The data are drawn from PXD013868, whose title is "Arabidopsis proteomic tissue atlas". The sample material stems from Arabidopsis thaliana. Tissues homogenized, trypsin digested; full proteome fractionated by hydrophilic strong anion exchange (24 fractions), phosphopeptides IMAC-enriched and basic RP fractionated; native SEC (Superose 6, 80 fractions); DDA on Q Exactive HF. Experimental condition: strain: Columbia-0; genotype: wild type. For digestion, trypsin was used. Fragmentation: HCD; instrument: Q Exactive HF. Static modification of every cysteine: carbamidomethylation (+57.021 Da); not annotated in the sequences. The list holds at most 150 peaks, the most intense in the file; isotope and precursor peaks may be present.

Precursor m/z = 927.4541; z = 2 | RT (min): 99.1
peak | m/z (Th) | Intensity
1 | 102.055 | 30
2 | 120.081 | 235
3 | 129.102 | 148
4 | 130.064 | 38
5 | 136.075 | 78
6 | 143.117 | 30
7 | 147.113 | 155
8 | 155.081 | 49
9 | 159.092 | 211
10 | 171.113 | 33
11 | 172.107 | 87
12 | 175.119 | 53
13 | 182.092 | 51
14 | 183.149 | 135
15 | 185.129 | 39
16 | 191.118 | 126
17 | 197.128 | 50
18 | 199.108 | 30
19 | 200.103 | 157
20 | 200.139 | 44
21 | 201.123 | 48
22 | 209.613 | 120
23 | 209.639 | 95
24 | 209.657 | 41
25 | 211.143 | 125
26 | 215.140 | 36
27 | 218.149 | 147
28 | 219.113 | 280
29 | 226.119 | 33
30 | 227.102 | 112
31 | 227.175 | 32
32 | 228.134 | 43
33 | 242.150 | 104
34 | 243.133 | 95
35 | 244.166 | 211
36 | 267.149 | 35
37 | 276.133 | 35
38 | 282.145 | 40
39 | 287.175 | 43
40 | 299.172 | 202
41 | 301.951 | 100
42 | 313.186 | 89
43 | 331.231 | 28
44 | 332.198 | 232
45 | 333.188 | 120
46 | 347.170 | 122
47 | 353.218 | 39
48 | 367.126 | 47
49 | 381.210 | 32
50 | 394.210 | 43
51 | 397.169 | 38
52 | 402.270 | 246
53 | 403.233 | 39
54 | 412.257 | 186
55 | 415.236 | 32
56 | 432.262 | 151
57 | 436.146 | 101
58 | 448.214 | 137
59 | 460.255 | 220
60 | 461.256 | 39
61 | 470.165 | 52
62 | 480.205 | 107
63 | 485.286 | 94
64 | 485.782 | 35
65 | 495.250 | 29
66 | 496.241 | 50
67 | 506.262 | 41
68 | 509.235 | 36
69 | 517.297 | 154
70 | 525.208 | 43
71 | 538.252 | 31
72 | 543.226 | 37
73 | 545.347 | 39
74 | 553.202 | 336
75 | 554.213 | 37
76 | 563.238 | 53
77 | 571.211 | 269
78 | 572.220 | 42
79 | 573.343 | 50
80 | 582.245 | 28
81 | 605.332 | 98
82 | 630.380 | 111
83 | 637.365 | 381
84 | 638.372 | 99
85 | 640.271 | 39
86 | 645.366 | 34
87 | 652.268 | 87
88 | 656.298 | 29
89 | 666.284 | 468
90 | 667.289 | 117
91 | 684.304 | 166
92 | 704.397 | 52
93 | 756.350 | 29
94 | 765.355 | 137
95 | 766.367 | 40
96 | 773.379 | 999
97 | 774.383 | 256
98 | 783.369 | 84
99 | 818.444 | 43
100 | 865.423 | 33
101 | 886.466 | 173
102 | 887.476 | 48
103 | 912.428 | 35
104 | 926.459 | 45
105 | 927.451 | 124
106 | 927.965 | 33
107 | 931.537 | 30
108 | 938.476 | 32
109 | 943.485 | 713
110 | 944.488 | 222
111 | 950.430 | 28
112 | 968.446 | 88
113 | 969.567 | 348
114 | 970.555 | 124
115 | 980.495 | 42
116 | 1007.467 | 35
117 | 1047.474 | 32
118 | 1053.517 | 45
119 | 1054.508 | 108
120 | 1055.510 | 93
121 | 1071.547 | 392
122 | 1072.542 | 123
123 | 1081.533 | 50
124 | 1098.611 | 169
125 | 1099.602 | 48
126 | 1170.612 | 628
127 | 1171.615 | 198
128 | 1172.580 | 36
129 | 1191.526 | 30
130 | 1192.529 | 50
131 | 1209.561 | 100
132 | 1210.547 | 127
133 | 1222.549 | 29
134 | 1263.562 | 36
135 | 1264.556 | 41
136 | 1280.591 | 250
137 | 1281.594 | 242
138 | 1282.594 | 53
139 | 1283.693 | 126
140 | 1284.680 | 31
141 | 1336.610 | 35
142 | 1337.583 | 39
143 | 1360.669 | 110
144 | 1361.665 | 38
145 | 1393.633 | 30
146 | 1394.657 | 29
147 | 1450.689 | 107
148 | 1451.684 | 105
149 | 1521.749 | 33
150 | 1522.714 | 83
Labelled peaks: 175.12 y1 +R; 333.19 y3 +AS; 448.21 y4 +D; 563.24 y5 +D; 773.38 y7 +PI; 886.47 y8 +L; 943.49 y9 +G; 1071.55 y10 +Q; 1170.61 y11 +V; 1283.69 y12 +I; 470.17 b4; 571.21 b5 +T; 684.30 b6 +I; 783.37 b7 +V; 968.45 b9 +QG; 1081.53 b10 +L; 756.35 y7-NH3; 1054.51 y10-NH3; 553.20 b5-H2O; 666.28 b6-H2O; 765.36 b7-H2O; 950.43 b9-H2O; 927.45 prec++; 143.12 GL-CO internal; 171.11 GL internal; 183.15 LP-CO internal; 197.13 TI-H2O internal; 200.14 VQ-CO internal; 211.14 LP internal; 215.14 TI internal; 228.13 VQ internal; 299.17 QGL internal; 102.06 imm. E; 159.09 imm. W; 572.22 b5 13C; 667.29 b6-H2O 13C; 774.38 y7 13C; 887.48 y8 13C; 944.49 y9 13C; 1055.51 y10-NH3 13C; 1072.54 y10 13C; 1171.62 y11 13C
Candidate sequences:
1. N[Ammonia-loss]GEWTIVQGLPIDDASR - 0.70
Observed mass: 1852.894 Da